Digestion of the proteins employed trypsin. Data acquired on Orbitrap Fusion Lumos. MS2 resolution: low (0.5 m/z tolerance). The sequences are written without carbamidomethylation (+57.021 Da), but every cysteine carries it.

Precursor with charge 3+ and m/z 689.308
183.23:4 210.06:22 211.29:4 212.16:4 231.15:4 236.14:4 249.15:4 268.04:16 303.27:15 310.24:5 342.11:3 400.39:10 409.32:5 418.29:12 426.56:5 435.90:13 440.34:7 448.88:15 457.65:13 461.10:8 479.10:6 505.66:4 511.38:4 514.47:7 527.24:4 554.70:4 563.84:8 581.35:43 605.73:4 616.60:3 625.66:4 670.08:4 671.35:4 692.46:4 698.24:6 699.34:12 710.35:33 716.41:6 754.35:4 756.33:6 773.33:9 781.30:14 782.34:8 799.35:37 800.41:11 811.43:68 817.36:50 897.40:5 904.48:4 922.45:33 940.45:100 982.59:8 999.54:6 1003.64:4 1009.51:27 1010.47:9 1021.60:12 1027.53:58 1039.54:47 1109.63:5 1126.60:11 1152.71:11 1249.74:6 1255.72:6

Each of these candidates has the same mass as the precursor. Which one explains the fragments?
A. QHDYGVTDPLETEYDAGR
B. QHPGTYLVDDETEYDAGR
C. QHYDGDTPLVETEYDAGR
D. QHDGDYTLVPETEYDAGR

QHYDGDTPLVETEYDAGR, listed as C. Matched b and y ions per candidate: 11 for A, 12 for B, 20 for C and 15 for D.

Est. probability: 99%
Annotated peaks: 249.15 b2-NH3 | 303.27 y3 | 400.39 b7-H2O²⁺ or y4-H2O | 409.32 b7²⁺ | 418.29 y4 | 448.88 b8-H2O²⁺ | 457.65 b8²⁺ | 511.38 y9-H2O²⁺ | 514.47 b9²⁺ | 527.24 b4-NH3 | 563.84 b10²⁺ | 581.35 y5 | 692.46 y6-H2O | 698.24 b6-H2O | 699.34 b6-NH3 | 710.35 y6 | 716.41 b6 | 799.35 b7-H2O | 800.41 b7-H2O+i | 811.43 y7 | 817.36 b7 | 897.40 b8-NH3 | 922.45 y8-H2O | 940.45 y8 | 1009.51 b9-H2O | 1010.47 b9-H2O+i | 1027.53 b9 | 1039.54 y9 | 1126.60 b10 | 1152.71 y10 | 1249.74 y11 | 1255.72 b11